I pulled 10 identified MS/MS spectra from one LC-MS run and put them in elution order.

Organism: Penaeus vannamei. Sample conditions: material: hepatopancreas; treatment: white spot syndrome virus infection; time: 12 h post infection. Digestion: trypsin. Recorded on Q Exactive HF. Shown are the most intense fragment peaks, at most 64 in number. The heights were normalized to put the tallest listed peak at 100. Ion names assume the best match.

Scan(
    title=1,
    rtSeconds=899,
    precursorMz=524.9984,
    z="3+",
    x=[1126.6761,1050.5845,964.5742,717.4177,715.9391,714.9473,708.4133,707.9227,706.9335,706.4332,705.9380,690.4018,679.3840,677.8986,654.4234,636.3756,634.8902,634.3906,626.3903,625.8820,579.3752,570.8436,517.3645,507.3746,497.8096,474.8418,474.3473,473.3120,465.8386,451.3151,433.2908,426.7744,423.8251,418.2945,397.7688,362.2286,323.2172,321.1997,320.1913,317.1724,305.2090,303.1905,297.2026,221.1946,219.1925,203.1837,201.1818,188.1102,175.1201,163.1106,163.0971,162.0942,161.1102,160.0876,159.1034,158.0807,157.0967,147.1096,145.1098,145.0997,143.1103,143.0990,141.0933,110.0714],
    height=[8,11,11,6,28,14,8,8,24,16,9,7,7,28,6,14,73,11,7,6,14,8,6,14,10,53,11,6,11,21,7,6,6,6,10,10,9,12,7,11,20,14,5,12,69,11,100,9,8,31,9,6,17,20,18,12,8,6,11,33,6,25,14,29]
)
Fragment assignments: y_1 +K(itraq8) at 451.32, y_3 +GA at 579.38, y_4 +E at 708.41, b_1 +(itraq8)-G at 362.23, b_2++ +K(itraq8) at 397.77, b_3++ +A at 433.29, b_4++ +E at 497.81, y_4-H2O at 690.40, tag ion at 305.21
First choice: (itraq8)-GK(itraq8)AEGAK(itraq8) (confidence 90%)
PTMs: an iTRAQ 8-plex tag on the N-terminus, an iTRAQ 8-plex tag on K2 and an iTRAQ 8-plex tag on K7 | Precursor mass error: -1.9 ppm | Bond coverage: 5 of 6 | Neutral mass: 1571.973 Da

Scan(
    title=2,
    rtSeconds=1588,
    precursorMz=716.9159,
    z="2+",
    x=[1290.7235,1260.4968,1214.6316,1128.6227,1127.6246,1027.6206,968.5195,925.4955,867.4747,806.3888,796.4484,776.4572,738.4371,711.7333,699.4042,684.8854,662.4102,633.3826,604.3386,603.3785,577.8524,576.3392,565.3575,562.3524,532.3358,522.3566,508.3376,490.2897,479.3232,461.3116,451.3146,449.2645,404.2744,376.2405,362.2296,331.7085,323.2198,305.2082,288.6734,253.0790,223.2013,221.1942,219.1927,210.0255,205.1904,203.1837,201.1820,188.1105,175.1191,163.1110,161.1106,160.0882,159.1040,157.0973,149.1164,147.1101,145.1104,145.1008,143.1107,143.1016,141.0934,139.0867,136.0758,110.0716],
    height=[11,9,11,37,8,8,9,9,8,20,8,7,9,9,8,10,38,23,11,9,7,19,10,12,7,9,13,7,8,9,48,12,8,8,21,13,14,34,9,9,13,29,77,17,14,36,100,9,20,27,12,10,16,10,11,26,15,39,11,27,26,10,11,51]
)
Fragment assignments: y_1 +K(itraq8) at 451.31, y_2 +G at 508.34, b_1 +(itraq8)-G at 362.23, b_2 +S at 449.26, b_3 +L at 562.35, b_4 +A at 633.38, b_5 +Y at 796.45, b_6 +E at 925.50, imm. Y at 136.08
First choice: (itraq8)-GSLAYEGK(itraq8) (confidence 90%)
PTMs: an iTRAQ 8-plex tag on the N-terminus and an iTRAQ 8-plex tag on K8 | Precursor mass error: -0.7 ppm | Bond coverage: 7 of 7 | Neutral mass: 1431.817 Da

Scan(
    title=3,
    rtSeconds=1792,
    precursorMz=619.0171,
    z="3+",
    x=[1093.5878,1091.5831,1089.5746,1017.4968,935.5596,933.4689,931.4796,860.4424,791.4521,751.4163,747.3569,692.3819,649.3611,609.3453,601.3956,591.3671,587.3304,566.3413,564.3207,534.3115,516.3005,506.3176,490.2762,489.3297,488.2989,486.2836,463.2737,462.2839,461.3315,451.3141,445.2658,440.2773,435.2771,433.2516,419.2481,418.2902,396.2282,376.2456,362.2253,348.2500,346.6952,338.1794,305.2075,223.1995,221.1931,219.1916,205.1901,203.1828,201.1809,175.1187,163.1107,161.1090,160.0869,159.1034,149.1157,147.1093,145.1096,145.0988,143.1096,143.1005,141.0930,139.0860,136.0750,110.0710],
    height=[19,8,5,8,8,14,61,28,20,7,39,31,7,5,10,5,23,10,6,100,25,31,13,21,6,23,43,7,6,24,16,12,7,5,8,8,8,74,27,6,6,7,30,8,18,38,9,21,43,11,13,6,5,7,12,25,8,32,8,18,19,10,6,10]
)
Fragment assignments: y_1 +K(itraq8) at 451.31, y_2 +D at 566.34, y_4 +NA at 751.42, b_3 +(itraq8)-TSA at 564.32, b_4 +Q at 692.38, b_5 +V at 791.45, tag ion at 305.21
First choice: (itraq8)-TSAQVLAENADK(itraq8) (confidence 90%)
PTMs: an iTRAQ 8-plex tag on the N-terminus and an iTRAQ 8-plex tag on K12 | Precursor mass error: -0.7 ppm | Bond coverage: 6 of 11 | Neutral mass: 1854.029 Da

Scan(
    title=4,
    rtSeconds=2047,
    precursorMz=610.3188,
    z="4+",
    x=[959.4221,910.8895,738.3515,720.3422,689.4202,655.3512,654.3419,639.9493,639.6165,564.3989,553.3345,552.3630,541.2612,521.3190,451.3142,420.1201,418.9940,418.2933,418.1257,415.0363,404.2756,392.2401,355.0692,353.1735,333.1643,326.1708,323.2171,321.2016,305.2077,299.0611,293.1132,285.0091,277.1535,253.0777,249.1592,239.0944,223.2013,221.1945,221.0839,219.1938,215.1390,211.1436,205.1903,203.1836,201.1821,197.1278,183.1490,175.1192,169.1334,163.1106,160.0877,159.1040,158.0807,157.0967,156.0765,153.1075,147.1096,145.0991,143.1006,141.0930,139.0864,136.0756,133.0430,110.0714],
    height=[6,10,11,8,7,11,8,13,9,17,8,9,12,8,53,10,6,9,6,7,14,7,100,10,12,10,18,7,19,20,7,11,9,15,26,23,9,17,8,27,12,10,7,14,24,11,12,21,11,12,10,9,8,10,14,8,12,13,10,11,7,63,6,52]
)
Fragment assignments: y_1 +K(itraq8) at 451.31, y_2 +T at 552.36, y_3 +H at 689.42, y_7++ at 521.32, b_1 +(itraq8)-S at 392.24, b_5 at 738.35, b_5-H2O at 720.34, imm. H at 110.07, imm. C(cam) at 133.04, tag ion at 305.21
First choice: (itraq8)-SGDSSLSC(cam)DALGPVVHTK(itraq8) (confidence 90%)
PTMs: an iTRAQ 8-plex tag on the N-terminus, carbamidomethylation on C8 and an iTRAQ 8-plex tag on K18 | Precursor mass error: -11.1 ppm | Bond coverage: 6 of 17 | Neutral mass: 2437.246 Da

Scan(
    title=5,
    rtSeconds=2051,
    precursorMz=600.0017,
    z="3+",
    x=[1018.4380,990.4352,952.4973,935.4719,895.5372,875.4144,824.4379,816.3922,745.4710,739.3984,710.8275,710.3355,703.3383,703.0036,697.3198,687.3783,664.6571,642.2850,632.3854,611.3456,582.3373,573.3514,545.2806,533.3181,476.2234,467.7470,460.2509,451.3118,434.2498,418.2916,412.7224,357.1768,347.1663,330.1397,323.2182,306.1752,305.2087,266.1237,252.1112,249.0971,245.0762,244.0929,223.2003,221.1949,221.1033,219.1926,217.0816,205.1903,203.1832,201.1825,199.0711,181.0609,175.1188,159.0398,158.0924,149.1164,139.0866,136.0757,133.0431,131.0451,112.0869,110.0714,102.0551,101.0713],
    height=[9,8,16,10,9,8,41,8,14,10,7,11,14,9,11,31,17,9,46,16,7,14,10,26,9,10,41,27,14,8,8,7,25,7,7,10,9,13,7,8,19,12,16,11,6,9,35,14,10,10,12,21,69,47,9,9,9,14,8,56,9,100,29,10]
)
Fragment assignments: y_1 +K(itraq8) at 451.31, y_2 +C(cam) at 611.35, y_2++ at 306.18, y_4 +GA at 739.40, b_1 +(itraq8)-E at 434.25, b_2 +V at 533.32, b_3 +V at 632.39, b_4 +L at 745.47, imm. Q at 101.07, imm. E at 102.06, imm. C(cam) at 133.04, tag ion at 305.21
First choice: (itraq8)-EVVLQDAGAC(cam)K(itraq8) (confidence 90%)
PTMs: an iTRAQ 8-plex tag on the N-terminus, carbamidomethylation on C10 and an iTRAQ 8-plex tag on K11 | Precursor mass error: -4.6 ppm | Bond coverage: 7 of 10 | Neutral mass: 1796.983 Da

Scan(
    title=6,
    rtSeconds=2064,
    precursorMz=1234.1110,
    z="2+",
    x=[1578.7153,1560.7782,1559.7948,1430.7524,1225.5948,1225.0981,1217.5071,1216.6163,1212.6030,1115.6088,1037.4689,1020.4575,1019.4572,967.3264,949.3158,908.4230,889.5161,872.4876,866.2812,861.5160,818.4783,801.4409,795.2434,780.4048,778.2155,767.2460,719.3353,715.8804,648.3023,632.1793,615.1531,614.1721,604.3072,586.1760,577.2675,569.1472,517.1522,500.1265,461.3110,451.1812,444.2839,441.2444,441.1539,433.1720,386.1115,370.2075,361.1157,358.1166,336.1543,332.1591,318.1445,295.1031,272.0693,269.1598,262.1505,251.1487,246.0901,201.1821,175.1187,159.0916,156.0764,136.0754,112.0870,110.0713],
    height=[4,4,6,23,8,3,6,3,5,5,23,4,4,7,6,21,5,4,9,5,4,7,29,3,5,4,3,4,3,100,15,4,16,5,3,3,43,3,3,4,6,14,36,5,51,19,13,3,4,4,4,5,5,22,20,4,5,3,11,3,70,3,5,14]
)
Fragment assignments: y_1 +R at 175.12, y_2 +S at 262.15, y_4 +WE at 577.27, y_7 +PYA at 908.42, y_8 +E at 1037.47, y_13 at 1578.72, b_1 +(itraq8)-R at 461.31, b_5 at 818.48, b_6 +A at 889.52, b_8 +PE at 1115.61, b_11 +TVD at 1430.75, b_11++ at 715.88, b_12 +E at 1559.79, b_12++ at 780.40, y_8-H2O at 1019.46, b_6-NH3 at 872.49, a_6 at 861.52, p-H2O++ at 1225.10, p-NH3++ at 1225.59, internal PYA at 332.16, imm. R-NH3 at 112.09, imm. Y at 136.08, imm. W at 159.09, y_8-H2O isotope at 1020.46
First choice: (itraq8)-RATANAPETVDEPYAWESR (confidence 99%)
PTMs: an iTRAQ 8-plex tag on the N-terminus | Precursor mass error: -0.3 ppm | Bond coverage: 9 of 18 | Neutral mass: 2466.207 Da

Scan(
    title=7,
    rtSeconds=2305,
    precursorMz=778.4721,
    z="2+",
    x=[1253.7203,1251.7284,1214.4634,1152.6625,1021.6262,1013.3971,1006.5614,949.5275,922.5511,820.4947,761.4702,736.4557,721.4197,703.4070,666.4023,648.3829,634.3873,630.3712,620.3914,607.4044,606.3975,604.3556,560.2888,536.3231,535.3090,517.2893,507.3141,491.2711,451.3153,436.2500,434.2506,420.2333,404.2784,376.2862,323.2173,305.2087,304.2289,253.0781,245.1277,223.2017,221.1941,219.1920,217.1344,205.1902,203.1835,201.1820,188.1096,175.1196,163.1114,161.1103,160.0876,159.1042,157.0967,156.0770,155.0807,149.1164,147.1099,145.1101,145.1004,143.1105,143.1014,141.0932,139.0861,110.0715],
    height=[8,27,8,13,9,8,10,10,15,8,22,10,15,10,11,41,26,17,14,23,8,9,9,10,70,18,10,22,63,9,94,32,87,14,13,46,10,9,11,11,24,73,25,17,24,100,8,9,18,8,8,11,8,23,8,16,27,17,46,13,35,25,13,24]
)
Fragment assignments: y_1 +K(itraq8) at 451.32, y_3 +GV at 607.40, y_4 +E at 736.46, y_6 +SV at 922.55, y_7 +V at 1021.63, y_8 +M at 1152.66, b_1 +(itraq8)-V at 404.28, b_3 +MV at 634.39, b_4 +S at 721.42, b_5 +V at 820.49, b_6 +E at 949.53, b_7 +G at 1006.56, b_4-H2O at 703.41, a_1 at 376.29, a_3 at 606.40
First choice: (itraq8)-VMVSVEGVK(itraq8) (confidence 99%)
PTMs: an iTRAQ 8-plex tag on the N-terminus and an iTRAQ 8-plex tag on K9 | Precursor mass error: +2.0 ppm | Bond coverage: 8 of 8 | Neutral mass: 1554.930 Da

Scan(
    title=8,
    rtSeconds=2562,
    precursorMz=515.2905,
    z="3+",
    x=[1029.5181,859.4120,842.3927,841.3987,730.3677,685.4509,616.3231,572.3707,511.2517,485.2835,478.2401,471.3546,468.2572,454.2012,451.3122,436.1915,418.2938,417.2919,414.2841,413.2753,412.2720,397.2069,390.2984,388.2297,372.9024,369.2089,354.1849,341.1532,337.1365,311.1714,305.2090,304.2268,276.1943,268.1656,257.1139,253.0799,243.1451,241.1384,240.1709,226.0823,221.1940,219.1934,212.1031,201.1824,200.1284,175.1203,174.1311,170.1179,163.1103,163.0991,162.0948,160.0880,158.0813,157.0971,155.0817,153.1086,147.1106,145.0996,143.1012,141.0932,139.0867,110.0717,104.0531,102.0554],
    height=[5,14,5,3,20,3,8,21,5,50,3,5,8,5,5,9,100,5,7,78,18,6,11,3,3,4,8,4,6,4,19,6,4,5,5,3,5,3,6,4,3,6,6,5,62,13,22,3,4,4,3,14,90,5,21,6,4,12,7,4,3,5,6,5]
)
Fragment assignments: y_1 +R at 175.12, y_3 +NV at 388.23, y_4 +P at 485.28, y_4++ at 243.15, y_5 +M at 616.32, y_6 +N at 730.37, y_7 +E at 859.41, y_9 +GI at 1029.52, b_1 +(itraq8)-I at 418.29, b_3 +PG at 572.37, b_4 +I at 685.45, y_4-NH3 at 468.26, y_7-H2O at 841.40, y_7-NH3 at 842.39, y_8-NH3++ at 478.24, a_1 at 390.30, internal PGI at 268.17, internal PNV at 311.17, internal PGIE at 397.21, internal PGIEN at 511.25, imm. E at 102.06, imm. M at 104.05
First choice: (itraq8)-IPGIENMPNVR (confidence 99%)
PTMs: an iTRAQ 8-plex tag on the N-terminus | Precursor mass error: +0.1 ppm | Bond coverage: 9 of 10 | Neutral mass: 1542.850 Da

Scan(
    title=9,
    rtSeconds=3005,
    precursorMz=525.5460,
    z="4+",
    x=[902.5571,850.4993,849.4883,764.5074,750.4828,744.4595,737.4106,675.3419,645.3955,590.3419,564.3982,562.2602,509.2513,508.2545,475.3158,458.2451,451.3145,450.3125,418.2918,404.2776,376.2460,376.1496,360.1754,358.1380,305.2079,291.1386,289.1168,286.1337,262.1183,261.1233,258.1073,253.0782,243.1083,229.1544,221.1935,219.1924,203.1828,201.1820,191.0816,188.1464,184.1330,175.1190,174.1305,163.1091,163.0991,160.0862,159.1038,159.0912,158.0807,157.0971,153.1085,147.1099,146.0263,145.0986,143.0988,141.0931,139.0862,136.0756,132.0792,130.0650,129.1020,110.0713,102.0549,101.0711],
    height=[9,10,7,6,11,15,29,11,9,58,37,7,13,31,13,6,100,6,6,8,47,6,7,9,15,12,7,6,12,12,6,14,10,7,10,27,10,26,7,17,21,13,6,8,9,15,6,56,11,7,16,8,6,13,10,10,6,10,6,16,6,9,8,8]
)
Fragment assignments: y_1 +K(itraq8) at 451.31, y_2 +I at 564.40, y_3 +W at 750.48, b_1 +(itraq8)-A at 376.25, b_2 +V at 475.32, b_3 +D at 590.34, b_4 +F at 737.41, b_5 +I at 850.50, imm. Q at 101.07, imm. E at 102.05, imm. W at 159.09
First choice: (itraq8)-AVDFINQQEWIK(itraq8) (confidence 99%)
PTMs: an iTRAQ 8-plex tag on the N-terminus and an iTRAQ 8-plex tag on K12 | Precursor mass error: -5.9 ppm | Bond coverage: 8 of 11 | Neutral mass: 2098.155 Da

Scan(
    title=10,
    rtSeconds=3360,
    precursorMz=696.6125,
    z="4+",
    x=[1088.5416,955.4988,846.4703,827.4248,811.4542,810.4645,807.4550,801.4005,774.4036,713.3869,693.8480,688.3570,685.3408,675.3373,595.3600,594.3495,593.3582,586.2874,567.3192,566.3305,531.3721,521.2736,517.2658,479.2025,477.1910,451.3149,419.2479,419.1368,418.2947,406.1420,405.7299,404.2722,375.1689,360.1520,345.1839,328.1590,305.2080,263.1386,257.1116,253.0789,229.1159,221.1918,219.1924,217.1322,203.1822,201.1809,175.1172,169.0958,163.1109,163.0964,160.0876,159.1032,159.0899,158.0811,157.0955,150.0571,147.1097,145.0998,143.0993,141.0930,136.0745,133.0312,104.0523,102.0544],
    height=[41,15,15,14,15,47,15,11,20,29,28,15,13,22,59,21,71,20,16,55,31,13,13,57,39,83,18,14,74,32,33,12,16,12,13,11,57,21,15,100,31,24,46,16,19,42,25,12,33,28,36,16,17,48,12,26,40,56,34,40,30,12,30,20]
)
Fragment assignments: y_1 +K(itraq8) at 451.31, y_4 +PFD at 810.46, y_4++ at 405.73, b_1 +(itraq8)-N at 419.25, b_2 +F at 566.33, b_3 +F at 713.39, b_4 +N at 827.42, b_5 +Q at 955.50, imm. E at 102.05, imm. M at 104.05, tag ion at 305.21
First choice: (itraq8)-NFFNQFGNIVEVEMPFDK(itraq8) (confidence 90%)
PTMs: an iTRAQ 8-plex tag on the N-terminus and an iTRAQ 8-plex tag on K18 | Precursor mass error: -1.5 ppm | Bond coverage: 7 of 17 | Neutral mass: 2782.421 Da